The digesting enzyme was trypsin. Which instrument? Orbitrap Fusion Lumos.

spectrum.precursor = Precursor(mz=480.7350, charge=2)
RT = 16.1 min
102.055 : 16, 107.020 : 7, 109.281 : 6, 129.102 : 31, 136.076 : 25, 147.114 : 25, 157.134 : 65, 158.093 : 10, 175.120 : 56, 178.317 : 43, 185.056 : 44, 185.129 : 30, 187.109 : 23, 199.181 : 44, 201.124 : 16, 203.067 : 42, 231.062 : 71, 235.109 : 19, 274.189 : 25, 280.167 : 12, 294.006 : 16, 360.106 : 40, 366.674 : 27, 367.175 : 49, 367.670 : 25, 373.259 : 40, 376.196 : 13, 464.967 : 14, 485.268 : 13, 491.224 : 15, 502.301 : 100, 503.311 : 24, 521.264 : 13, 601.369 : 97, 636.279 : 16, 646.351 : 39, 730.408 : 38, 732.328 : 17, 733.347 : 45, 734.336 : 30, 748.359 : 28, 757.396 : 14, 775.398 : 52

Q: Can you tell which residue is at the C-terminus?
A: That is arginine (R).

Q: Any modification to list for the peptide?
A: Yes. Modification(s): deamidation on Q5.

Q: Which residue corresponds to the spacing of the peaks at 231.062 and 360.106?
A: gap=129.044; residue=glutamate (E); residue mass=129.043

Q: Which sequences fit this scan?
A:
  DDEVQ(+0.98)VVR - 99%

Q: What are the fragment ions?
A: 502.301 y4 | 601.369 y5 | 231.062 b2 | 175.120 y1 | 203.067 a2 | 360.106 b3 | 373.259 y3 | 730.408 y6 | 274.189 y2 | 102.055 immonium E | 158.093 y1-NH3

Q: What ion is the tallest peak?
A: m/z 502.301 corresponds to y4, i.e. the last 4 residues (QVVR), charge 1+.

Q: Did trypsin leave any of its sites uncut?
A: No site was missed.

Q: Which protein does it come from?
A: Ribosomal protein uL24-like (RPL26L1, Q9UNX3), residues 52 to 59; number of other genes with the same peptide: 1.